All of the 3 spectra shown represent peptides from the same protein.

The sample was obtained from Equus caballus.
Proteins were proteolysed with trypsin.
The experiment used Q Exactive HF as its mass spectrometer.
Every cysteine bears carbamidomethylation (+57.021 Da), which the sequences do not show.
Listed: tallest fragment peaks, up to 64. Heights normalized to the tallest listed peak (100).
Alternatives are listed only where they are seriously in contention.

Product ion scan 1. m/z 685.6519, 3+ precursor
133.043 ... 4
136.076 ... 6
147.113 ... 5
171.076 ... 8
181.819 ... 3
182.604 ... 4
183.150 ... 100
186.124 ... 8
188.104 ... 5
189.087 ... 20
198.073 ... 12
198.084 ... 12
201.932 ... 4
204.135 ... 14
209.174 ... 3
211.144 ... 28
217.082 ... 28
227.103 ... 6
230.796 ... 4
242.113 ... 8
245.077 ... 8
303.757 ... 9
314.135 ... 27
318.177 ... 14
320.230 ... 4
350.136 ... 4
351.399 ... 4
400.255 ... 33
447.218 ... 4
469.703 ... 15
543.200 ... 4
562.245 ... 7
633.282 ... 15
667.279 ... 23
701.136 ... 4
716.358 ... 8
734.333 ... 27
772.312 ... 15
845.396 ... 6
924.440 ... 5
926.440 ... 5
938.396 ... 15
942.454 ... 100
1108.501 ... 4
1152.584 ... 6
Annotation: 147.113 -> y1+, 204.135 -> y2+, 318.177 -> y3+, 447.218 -> y4+, 562.245 -> y5+, 633.282 -> y6+, 734.333 -> y7+, 245.077 -> b2+, 667.279 -> b5+, 938.396 -> b8+, 469.703 -> b8++, 1108.501 -> b10+, 186.124 -> y2-H2O+, 217.082 -> a2+
Candidate: DEERHVGDLGNVTADENGK, 99%
Another precursor seems to contribute: SEPIPESNDGPVK [z=2] - 314.135 -> b3+, 400.255 -> y4+, 716.358 -> y7+, 845.396 -> y8+, 942.454 -> y9+, 1152.584 -> y11+

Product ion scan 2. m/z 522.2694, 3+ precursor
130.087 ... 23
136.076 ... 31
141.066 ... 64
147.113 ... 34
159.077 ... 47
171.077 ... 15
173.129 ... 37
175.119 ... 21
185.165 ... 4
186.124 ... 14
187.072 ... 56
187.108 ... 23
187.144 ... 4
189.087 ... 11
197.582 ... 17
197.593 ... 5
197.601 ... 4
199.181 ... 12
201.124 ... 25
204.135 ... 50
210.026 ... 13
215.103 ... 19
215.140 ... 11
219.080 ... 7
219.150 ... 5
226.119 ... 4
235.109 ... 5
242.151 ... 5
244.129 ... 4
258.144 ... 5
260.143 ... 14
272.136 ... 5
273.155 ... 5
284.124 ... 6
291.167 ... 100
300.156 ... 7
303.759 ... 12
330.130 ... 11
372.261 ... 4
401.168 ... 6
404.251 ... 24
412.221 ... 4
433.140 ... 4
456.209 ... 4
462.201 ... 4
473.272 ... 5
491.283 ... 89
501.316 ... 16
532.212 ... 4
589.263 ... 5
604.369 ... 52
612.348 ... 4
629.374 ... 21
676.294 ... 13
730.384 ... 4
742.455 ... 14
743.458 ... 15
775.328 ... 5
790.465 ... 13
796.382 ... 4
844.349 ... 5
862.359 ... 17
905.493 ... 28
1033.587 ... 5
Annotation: 147.113 -> y1+, 204.135 -> y2+, 291.167 -> y3+, 404.251 -> y4+, 491.283 -> y5+, 604.369 -> y6+, 790.465 -> y8+, 905.493 -> y9+, 1033.587 -> y10+, 187.072 -> b2+, 401.168 -> b4+, 532.212 -> b5+, 775.328 -> b7+, 862.359 -> b8+, 130.087 -> y1-NH3+, 186.124 -> y2-H2O+, 187.108 -> y2-NH3+, 273.155 -> y3-H2O+, 473.272 -> y5-H2O+, 844.349 -> b8-H2O+, 159.077 -> a2+, 258.144 -> a3+, 173.129 -> internal-IS-CO, 201.124 -> internal-IS, 215.103 -> internal-DV, 244.129 -> internal-KD, 260.143 -> internal-MK, 330.130 -> internal-DVD, 462.201 -> internal-MKDS
Candidate: ADVDMKDSVISLSGK, 99%

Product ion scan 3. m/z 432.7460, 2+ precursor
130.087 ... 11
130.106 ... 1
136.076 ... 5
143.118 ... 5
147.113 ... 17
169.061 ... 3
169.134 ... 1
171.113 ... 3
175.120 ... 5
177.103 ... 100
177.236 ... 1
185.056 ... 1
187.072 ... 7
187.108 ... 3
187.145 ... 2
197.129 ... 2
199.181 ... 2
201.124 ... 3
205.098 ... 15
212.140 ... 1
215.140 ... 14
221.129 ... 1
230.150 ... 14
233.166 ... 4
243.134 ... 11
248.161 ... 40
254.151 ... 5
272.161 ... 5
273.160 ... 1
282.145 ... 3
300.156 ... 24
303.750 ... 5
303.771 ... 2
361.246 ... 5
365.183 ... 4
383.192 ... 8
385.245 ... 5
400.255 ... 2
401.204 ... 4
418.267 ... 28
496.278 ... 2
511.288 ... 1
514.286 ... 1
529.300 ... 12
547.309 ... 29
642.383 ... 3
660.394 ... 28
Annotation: 147.113 -> y1+, 248.161 -> y2+, 361.246 -> y3+, 418.267 -> y4+, 547.309 -> y5+, 660.394 -> y6+, 205.098 -> b2+, 130.087 -> y1-NH3+, 230.150 -> y2-H2O+, 400.255 -> y4-H2O+, 201.124 -> y4-NH3++, 529.300 -> y5-H2O+, 642.383 -> y6-H2O+, 177.103 -> a2+, 143.118 -> internal-GL-CO, 169.061 -> internal-EG-H2O, 171.113 -> internal-GL, 187.072 -> internal-EG, 187.145 -> internal-LT-CO, 197.129 -> internal-LT-H2O, 215.140 -> internal-LT, 243.134 -> internal-IE, 254.151 -> internal-GLT-H2O, 272.161 -> internal-GLT, 282.145 -> internal-IEG-H2O, 300.156 -> internal-IEG, 401.204 -> internal-EGLT
Candidate: GFIEGLTK, 99%

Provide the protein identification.
Superoxide dismutase [Cu-Zn] (SOD1, P00443).

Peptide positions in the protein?
GFIEGLTK (34-41), DEERHVGDLGNVTADENGK (77-95), ADVDMKDSVISLSGK (96-110).

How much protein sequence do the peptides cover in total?
Coverage: 42 of 154 residues, 27%.